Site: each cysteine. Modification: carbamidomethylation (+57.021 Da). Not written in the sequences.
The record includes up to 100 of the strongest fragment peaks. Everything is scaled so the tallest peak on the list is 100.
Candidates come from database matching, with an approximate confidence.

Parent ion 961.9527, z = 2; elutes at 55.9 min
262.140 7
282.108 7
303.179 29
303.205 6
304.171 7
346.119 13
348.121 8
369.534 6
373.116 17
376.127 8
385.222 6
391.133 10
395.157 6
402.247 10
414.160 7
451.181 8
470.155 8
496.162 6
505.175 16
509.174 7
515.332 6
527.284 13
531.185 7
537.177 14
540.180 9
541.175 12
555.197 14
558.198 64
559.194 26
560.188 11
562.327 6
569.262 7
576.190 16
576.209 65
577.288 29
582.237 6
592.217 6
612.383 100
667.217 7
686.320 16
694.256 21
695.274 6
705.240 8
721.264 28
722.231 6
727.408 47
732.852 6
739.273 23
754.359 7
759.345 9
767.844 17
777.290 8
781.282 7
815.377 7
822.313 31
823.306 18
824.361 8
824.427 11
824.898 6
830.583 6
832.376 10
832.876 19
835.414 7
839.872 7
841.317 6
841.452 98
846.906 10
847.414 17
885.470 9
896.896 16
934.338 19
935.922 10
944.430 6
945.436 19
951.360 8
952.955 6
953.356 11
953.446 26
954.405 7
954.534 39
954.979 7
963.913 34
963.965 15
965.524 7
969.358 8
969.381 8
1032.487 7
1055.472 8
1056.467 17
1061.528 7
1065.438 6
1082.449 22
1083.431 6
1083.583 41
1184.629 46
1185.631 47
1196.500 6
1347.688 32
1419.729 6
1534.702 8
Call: ETCNAYTELNDPLVQR
Match probability: 65%
Alternative assignments: ETCNAYTELNDPIVQR - 35%
Measured neutral mass: 1921.891 Da
Assigned peaks for the leading candidate:
| m/z | ion |
|---|---|
| 303.179 | y2 +QR |
| 402.247 | y3 +V |
| 515.332 | y4 +L |
| 612.383 | y5 +P |
| 727.408 | y6 +D |
| 841.452 | y7 +N |
| 954.534 | y8 +L |
| 1083.583 | y9 +E |
| 1184.629 | y10 +T |
| 1347.688 | y11 +Y |
| 846.906 | y14(2+) +CNA |
| 391.133 | b3 +ETC |
| 505.175 | b4 +N |
| 576.209 | b5 +A |
| 739.273 | b6 +Y |
| 969.358 | b8 +TE |
| 1082.449 | b9 +L |
| 1196.500 | b10 +N |
| 385.222 | y3-17 |
| 824.427 | y7-17 |
| 373.116 | b3-18 |
| 558.198 | b5-18 |
| 721.264 | b6-18 |
| 822.313 | b7-18 |
| 951.360 | b8-18 |
| 952.955 | precursor-18(2+) |
| 953.446 | precursor-17(2+) |
| 346.119 | int CNA |
| 376.127 | int TCN |
| 847.414 | y14(2+) 13C |
| 1185.631 | y10 13C |

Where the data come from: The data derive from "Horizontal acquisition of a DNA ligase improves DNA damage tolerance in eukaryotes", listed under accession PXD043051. Biological source: Adineta vaga. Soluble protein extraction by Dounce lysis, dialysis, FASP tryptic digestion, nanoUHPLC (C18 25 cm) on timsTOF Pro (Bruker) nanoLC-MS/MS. Recorded for this sample: material: whole animal soluble protein extract. Proteins were cut into peptides with trypsin. Mass spectrometer used: timsTOF Pro.